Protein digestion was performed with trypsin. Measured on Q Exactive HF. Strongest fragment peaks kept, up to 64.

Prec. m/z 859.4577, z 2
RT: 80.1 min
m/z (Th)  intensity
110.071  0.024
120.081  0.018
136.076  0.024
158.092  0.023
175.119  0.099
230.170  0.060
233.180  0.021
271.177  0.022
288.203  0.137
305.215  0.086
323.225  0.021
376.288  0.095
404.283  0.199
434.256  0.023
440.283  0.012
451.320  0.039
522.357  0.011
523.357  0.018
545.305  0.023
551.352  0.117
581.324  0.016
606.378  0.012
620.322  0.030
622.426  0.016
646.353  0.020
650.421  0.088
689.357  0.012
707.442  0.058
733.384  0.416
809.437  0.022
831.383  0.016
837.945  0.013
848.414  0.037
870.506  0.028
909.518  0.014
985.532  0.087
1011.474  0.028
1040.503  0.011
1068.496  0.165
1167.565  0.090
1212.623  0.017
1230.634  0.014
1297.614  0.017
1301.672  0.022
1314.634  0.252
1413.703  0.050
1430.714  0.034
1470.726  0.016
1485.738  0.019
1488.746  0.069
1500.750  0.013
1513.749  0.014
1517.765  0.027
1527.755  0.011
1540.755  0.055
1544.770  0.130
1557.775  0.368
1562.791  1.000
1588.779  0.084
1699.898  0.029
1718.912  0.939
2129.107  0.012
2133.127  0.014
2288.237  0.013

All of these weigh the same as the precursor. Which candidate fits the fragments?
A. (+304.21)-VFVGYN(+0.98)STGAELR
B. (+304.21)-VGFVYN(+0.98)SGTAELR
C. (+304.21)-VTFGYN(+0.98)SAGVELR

(+304.21)-VFVGYN(+0.98)STGAELR, listed as A.

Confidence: 99%
Fragment annotation: 175.12 is y1, 288.20 is y2, 545.31 is y5, 646.35 is y6, 733.38 is y7, 848.41 is y8, 1011.47 is y9, 1068.50 is y10, 1167.57 is y11, 1314.63 is y12, 404.28 is b1, 551.35 is b2, 650.42 is b3, 707.44 is b4, 870.51 is b5, 985.53 is b6, 1230.63 is b9, 1301.67 is b10, 1430.71 is b11, 158.09 is y1-NH3, 271.18 is y2-NH3, 831.38 is y8-NH3, 1297.61 is y12-NH3, 1212.62 is b9-H2O, 376.29 is a1, 523.36 is a2, 622.43 is a3, 120.08 is imm(F), 136.08 is imm(Y), 305.22 is cleaved tag